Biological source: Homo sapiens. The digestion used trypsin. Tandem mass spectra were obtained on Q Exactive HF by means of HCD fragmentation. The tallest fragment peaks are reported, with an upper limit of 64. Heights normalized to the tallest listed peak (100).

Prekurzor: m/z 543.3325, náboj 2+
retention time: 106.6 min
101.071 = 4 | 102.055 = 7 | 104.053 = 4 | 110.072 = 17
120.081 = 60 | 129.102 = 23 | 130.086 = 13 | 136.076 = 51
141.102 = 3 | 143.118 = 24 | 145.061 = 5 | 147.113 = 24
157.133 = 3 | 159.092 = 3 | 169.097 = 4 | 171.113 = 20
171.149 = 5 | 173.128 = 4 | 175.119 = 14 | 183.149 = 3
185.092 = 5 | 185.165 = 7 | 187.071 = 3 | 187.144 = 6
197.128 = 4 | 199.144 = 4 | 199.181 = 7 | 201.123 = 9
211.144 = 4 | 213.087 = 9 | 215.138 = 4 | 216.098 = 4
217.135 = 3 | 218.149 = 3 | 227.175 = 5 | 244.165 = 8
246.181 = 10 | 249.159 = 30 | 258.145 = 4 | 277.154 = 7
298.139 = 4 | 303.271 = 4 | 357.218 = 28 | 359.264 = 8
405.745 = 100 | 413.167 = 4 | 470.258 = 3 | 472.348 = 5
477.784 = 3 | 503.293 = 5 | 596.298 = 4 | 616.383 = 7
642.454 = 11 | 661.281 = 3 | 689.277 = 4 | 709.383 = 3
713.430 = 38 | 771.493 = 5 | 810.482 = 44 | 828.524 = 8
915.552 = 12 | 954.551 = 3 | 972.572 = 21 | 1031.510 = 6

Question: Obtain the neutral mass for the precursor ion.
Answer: (m/z − 1.00728) × 2 = 1084.650 Da.

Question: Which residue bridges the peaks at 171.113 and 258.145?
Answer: The gap equals 87.032 and corresponds to serine (S), which has a residue mass of 87.032.

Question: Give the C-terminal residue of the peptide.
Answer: K = lysine.

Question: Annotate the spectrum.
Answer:
mz,ion
102.055,imm(E)
129.102,y1-18
130.086,y1-17
143.118,a2
147.113,y1
171.113,b2
246.181,y2
258.145,b3
359.264,y3
472.348,y4
477.784,y10-18^2
596.298,b7-18
642.454,y6
709.383,b8-18
771.493,y7
828.524,y8
915.552,y9
972.572,y10

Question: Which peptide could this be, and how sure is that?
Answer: LGSGEGLIIVK
P(correct): 0.99
Alternative assignments: n/a

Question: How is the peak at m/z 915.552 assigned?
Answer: That's y9 at m/z 915.552, in other words the last 9 residues (SGEGLIIVK), charge 1+.